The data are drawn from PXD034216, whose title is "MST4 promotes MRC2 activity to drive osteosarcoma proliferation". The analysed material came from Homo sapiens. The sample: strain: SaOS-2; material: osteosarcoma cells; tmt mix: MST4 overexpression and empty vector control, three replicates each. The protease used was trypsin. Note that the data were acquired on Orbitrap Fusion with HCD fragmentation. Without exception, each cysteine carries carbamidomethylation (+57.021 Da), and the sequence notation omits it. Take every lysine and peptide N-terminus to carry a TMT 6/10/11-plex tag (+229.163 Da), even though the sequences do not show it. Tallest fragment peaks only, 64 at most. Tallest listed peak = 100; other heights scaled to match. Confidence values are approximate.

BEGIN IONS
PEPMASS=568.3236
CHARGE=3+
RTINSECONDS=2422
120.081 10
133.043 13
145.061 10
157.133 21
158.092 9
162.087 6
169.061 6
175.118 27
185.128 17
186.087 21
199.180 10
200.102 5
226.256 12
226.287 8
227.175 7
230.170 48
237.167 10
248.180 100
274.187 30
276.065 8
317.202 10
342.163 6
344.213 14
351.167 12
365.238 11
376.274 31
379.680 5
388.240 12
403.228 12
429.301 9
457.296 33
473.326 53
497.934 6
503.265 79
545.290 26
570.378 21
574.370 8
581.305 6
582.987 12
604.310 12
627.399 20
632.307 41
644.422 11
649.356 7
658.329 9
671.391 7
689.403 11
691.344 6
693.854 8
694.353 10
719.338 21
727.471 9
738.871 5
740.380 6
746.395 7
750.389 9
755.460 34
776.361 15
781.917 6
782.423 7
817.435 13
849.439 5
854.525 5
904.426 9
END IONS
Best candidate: NIIGQVCDTPK
How sure: confident
Chemical formula: C68[13C]8H129N17[15N]2O22S
Calculated monoisotopic mass: 1701.9489 Da
Matched intensity: 31%
Cleavages seen: 10 of 10
Neutral mass: 1701.949 Da
Peak assignments: imm(C(cam)) at 133.043 | cleaved tag at 230.170 | y2++ at 237.167 | b1 at 344.213 | y1 at 376.274 | a2 at 429.301 | b2 at 457.296 | y2 at 473.326 | b3 at 570.378 | y3 at 574.370 | b4 at 627.399 | y4-H2O at 671.391 | y4 at 689.403 | b5 at 755.460 | y5 at 849.439 | b6 at 854.525